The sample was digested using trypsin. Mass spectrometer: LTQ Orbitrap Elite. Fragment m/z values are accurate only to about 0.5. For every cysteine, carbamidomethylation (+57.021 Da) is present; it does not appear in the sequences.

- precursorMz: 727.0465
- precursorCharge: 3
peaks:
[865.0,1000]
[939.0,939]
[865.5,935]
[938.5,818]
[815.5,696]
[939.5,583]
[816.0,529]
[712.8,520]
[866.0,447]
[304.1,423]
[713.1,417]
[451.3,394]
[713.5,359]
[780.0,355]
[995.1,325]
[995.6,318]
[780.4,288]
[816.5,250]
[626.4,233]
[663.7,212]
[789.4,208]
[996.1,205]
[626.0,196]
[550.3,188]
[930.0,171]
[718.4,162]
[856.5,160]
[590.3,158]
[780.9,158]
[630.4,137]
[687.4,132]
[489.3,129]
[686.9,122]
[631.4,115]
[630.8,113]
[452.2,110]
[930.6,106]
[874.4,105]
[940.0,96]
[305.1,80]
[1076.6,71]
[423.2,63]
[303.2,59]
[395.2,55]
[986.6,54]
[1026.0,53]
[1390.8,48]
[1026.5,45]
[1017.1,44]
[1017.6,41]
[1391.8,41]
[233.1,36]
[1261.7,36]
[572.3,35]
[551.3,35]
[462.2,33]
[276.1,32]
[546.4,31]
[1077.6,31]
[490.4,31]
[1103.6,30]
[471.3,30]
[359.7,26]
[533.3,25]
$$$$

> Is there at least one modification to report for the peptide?
Yes. Present: carbamylation on the N-terminus.

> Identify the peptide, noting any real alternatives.
[Carbamyl]-FLFVADAIRNAEAQTGERK [90%]

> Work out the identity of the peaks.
[(865.0, "y(16)²⁺"), (938.5, "y(17)²⁺"), (815.5, "y(15)²⁺"), (304.1, "b(2)"), (451.3, "b(3)"), (780.0, "y(14)²⁺"), (995.1, "y(18)²⁺"), (626.4, "y(17)³⁺"), (663.7, "y(18)³⁺"), (789.4, "y(7)"), (550.3, "b(4)"), (718.4, "y(6)"), (590.3, "y(5)"), (630.4, "y(11)²⁺"), (489.3, "y(4)"), (686.9, "y(12)²⁺ or b(12)-H2O²⁺"), (452.2, "b(3) isotope"), (874.4, "b(16)²⁺"), (1076.6, "b(9)"), (423.2, "a(3)"), (303.2, "y(2)"), (1390.8, "b(12)"), (1017.1, "b(18)²⁺"), (1391.8, "b(12) isotope"), (1261.7, "b(11)"), (572.3, "y(5)-H2O"), (551.3, "b(4) isotope"), (1077.6, "b(9) isotope"), (490.4, "y(4) isotope"), (1103.6, "y(10)"), (471.3, "y(4)-H2O"), (359.7, "y(6)²⁺")]

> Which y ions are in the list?
y2, y4, y5, y6, y7, y10, y11, y14, y15, y16, y17 and y18.

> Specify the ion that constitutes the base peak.
At m/z 865.0: y(16)²⁺, corresponding to the last 16 residues (VADAIRNAEAQTGERK), charge 2+.

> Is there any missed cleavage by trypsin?
The missed-cleavage count is 2, with no cut after R9 and R18.

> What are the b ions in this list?
b2, b3, b4, b9, b11, b12, b16 and b18.